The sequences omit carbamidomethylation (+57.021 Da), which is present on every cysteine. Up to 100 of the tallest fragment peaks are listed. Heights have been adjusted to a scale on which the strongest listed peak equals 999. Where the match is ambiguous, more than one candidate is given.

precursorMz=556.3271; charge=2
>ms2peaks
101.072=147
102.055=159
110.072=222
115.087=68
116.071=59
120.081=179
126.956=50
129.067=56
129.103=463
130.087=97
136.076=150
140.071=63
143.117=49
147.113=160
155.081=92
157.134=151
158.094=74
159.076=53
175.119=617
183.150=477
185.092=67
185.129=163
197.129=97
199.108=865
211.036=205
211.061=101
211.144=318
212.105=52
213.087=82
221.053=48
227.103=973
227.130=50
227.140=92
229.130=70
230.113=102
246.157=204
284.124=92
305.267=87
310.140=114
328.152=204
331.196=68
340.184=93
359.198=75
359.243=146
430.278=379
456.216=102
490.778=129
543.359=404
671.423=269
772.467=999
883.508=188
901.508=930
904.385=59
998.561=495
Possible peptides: {"LPETQLALAR": "high, 99%"}
Elemental formula: C49H86N14O15
Monoisotopic mass: 1110.6397 Da
Mass error: -0.1 ppm
Matched intensity: 74%
Backbone bonds with an ion: 9 of 9
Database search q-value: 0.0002
Protein match: O-linked N-acetylglucosamine transferase OGT (H16_A0376, Q0KEP5)
Position in protein: 246-255
Species: Cupriavidus necator
Neutral mass: 1110.640 Da
Order not fixed by the main ion series: none
Matched peaks:
y(1): 175.119
y(2): 246.157
y(3): 359.243
y(4): 430.278
y(5): 543.359
y(6): 671.423
y(7): 772.467
y(8): 901.508
y(9): 998.561
b(2): 211.144
b(3): 340.184
y(1)-NH3: 158.094
y(2)-NH3: 229.130
y(8)-H2O: 883.508
y(9)-H2O^2: 490.778
a(2): 183.150
LA-CO internal: 157.134
LA internal: 185.129
PE-CO internal: 199.108
PE internal: 227.103
TQ internal: 230.113
PET-H2O internal: 310.140
PET internal: 328.152
immonium Q: 101.072
immonium E: 102.055

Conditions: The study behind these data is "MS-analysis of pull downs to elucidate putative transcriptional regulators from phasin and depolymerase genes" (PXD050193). The sample material stems from Cupriavidus necator H16. Recorded for this sample: strain: Re2058/pCB113 (derived from H16); material: promoter pull-down eluate from crude protein extract; medium: mineral salts medium with canola oil and urea; treatment: promoter DNA pull-down. Proteolytic enzyme: trypsin. The instrument used was Q Exactive HF. Fragment peaks have been charge-reduced to 1+ wherever their charge could be determined.